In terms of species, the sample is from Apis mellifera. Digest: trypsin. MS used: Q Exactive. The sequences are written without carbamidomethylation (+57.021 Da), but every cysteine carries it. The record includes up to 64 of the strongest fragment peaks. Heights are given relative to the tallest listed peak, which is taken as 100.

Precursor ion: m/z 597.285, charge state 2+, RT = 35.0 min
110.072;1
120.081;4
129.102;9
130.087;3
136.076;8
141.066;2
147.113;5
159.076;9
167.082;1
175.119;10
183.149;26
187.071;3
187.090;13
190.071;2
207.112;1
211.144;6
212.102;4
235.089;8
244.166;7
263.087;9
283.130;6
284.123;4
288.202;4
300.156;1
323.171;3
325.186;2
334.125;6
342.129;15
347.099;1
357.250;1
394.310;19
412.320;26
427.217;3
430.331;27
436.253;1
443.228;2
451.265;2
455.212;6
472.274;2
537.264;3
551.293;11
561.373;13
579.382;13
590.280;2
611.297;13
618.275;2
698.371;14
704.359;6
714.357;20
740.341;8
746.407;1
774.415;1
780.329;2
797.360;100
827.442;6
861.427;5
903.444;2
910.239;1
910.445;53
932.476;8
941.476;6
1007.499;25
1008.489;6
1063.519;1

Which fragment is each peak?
[(175.119, "y1"), (288.202, "y2"), (451.265, "y3"), (611.297, "y4"), (740.341, "y5"), (797.360, "y6"), (910.445, "y7"), (1007.499, "y8"), (187.071, "b2"), (284.123, "b3"), (780.329, "y6-NH3"), (159.076, "a2"), (183.149, "int PL-CO"), (211.144, "int PL"), (300.156, "int LGE"), (347.099, "int GEC"), (136.076, "immonium Y")]

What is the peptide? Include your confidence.
DAPLGECYLR
ID confidence: very strong, 99%
Lower-ranked matches: none in contention

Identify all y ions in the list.
y1, y2, y3, y4, y5, y6, y7 and y8.

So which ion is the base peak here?
The peak at m/z 797.360 is the ion y6, which here means the last 6 residues (GECYLR), charge 1+.

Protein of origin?
PDZ and LIM domain protein 3 isoform X1 (LOC726668, A0A7M7SQV0), residues 183 to 192.